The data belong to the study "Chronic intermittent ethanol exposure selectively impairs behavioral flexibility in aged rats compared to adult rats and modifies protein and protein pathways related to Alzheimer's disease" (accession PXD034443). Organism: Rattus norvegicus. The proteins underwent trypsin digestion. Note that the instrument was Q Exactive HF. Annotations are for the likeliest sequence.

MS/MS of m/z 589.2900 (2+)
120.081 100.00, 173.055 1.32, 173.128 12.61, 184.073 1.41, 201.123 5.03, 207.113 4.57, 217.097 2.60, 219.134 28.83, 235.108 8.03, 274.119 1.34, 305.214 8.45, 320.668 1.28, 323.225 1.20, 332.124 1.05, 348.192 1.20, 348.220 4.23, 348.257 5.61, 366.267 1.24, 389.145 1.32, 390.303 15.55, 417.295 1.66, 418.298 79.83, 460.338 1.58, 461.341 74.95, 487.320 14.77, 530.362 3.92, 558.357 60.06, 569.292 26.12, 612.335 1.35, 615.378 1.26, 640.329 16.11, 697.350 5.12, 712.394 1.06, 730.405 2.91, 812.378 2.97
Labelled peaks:
219.134: y2
418.298: b1
569.292: b2
640.329: b3
697.350: b4
812.378: b5
201.123: y2-H2O
348.192: y3-H2O
390.303: a1
612.335: a3
173.055: internal GD
207.113: internal FS-CO
217.097: internal FS-H2O
235.108: internal FS
120.081: Imm-F
305.214: whole tag
Rank 1: [TMTpro]-IC[Trioxidation]AGDFSL
Confidence in the match: highly likely
Not ruled out: none in contention
Chemical formula: C44[13C]7H81N9[15N]2O18S | Share of listed intensity explained: 61% | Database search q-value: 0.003 | Organism: Rattus norvegicus | Neutral mass: 1176.565 Da